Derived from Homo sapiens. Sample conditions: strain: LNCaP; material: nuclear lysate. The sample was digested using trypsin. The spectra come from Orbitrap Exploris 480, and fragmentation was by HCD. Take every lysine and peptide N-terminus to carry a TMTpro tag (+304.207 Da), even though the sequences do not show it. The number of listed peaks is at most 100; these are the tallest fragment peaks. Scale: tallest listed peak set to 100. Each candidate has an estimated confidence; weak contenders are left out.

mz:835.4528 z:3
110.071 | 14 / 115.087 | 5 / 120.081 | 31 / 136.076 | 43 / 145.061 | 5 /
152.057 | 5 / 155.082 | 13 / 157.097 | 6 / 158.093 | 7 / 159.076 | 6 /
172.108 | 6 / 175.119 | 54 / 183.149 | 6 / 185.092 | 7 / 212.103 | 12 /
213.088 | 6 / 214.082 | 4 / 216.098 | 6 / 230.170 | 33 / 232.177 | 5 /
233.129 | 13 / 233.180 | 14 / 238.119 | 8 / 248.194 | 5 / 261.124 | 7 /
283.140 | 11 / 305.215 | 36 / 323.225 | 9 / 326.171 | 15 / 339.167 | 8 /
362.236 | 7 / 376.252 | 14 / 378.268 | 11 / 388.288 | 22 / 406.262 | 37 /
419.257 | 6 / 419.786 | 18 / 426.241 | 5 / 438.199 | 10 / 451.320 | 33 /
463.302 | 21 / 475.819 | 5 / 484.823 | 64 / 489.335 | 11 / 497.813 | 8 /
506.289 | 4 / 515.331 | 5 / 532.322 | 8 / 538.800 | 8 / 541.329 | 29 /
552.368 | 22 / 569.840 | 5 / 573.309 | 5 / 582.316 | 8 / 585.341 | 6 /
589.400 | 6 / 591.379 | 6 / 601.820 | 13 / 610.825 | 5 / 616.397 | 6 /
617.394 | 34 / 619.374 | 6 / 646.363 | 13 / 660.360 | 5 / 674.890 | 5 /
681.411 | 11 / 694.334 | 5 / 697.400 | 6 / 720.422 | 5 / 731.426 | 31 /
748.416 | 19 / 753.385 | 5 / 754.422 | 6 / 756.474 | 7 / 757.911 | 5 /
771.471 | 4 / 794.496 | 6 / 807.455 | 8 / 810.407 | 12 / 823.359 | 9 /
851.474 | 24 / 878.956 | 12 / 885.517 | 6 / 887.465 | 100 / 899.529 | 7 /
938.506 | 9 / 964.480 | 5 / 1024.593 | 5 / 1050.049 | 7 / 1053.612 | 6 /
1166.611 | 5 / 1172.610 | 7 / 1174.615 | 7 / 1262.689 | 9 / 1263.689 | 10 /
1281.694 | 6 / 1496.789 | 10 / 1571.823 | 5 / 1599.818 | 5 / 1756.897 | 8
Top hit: TPLDPYSQEQREQLQVLR
Confidence: 0.90
Not ruled out: n/a
PTMs: only the fixed ones
Precursor error: +0.4 ppm
Intensity explained: 33%
Bonds covered: 8 of 17
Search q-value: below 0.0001
Protein match: Engulfment and cell motility protein 3 (ELMO3, Q96BJ8)
Taxon: Homo sapiens
Neutral mass: 2503.337 Da
Residues whose order the peaks leave open: P2-L3, P5-E9, Q10-R11, Q13-L14, Q15-L17
Assigned peaks:
175.119 y1+
515.331 y4+
756.474 y6+
885.517 y7+
585.341 y9++
887.465 y14++
1050.049 y17++
406.262 b1+
616.397 b3+
731.426 b4+
158.093 y1-NH3+
1024.593 y8-NH3+
1281.694 y10-NH3+
1496.789 y12-NH3+
1756.897 y14-NH3+
878.956 y14-NH3++
378.268 a1+
326.171 PLD internal
136.076 Y immonium
305.215 cleaved tag